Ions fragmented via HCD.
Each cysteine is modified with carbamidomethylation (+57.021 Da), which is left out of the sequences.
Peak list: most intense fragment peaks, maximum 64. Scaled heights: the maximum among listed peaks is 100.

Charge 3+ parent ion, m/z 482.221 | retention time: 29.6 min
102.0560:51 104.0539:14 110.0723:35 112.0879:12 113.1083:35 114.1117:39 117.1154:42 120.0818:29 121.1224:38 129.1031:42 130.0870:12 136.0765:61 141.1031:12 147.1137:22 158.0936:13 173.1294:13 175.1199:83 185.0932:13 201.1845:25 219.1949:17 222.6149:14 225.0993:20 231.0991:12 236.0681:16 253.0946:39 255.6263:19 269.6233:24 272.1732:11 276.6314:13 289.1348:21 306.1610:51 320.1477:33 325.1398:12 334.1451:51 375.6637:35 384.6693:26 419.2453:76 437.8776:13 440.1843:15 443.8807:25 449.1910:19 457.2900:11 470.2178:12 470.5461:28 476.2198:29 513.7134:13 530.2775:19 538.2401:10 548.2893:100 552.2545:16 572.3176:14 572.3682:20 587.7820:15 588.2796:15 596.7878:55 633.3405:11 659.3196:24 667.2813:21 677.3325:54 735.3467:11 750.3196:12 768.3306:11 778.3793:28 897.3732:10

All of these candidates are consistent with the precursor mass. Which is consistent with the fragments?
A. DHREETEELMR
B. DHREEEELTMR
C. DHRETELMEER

A
b and y ions with a match: 17 for A, 9 for B and 9 for C.

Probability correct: 99%
What each peak is: E immonium 102.0560, M immonium 104.0539, H immonium 110.0723, R-NH3 immonium 112.0879, y1-NH3 158.0936, y1 175.1199, a2 225.0993, internal ET 231.0991, b2 253.0946, b4^2 269.6233, y2-NH3 289.1348, y2 306.1610, b5-H2O^2 325.1398, b5^2 334.1451, b6-H2O^2 375.6637, b6^2 384.6693, y3 419.2453, b7-H2O^2 440.1843, y10^3 443.8807, b7^2 449.1910, prec-H2O^3 476.2198, b8^2 513.7134, y4-H2O 530.2775, b4 538.2401, y4 548.2893, internal HREE 552.2545, y9-H2O^2 587.7820, y9-NH3^2 588.2796, y9^2 596.7878, y5-H2O 659.3196, b5 667.2813, y5 677.3325, b6-H2O 750.3196, b6 768.3306, y6 778.3793, b7 897.3732